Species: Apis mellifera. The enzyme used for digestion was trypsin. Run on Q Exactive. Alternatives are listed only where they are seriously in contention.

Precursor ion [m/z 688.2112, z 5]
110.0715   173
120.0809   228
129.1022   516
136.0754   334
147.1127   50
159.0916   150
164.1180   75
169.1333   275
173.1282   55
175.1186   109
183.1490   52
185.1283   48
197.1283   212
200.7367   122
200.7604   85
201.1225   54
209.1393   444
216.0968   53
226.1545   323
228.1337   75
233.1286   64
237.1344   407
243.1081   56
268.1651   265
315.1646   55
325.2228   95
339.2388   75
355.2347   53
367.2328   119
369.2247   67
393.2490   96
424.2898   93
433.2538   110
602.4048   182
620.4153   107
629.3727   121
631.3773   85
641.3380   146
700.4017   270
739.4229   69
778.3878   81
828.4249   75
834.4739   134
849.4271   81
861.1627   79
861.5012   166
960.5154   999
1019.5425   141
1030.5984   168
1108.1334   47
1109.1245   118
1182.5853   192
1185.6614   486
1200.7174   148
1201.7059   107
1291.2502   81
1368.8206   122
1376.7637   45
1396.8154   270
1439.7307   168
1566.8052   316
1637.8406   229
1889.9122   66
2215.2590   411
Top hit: HVPVPVKVPVAVPVDRPVAVPVPKPYPVEVTR
Est. probability: 90%
Mods: none | Chemical formula: C163H266N42O39 | Monoisotopic mass: 3436.0122 Da | Error: +2.1 ppm | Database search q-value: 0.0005 | Protein: Tetra-peptide repeat homeobox protein 1 (100578625, A0A7M7GBH3) | Position in protein: 71-102 | Protein's organism: Apis mellifera
Assignments: y8 = 960.5154, y10 = 1185.6614, a2 = 209.1393, y20 = 2215.2590, b2 = 237.1344, Imm-Y = 136.0754, y6 = 700.4017, PVA internal = 268.1651, Imm-H = 110.0715, y24^3+i = 861.5012, b6 = 629.3727, VPVA internal = 367.2328, b4 = 433.2538, y1 = 175.1186, PVPVKV internal = 620.4153, VPVP internal = 393.2490, PVK internal = 325.2228, VPVK internal = 424.2898, y24^2 = 1291.2502, y24^3 = 861.1627, y20^2 = 1108.1334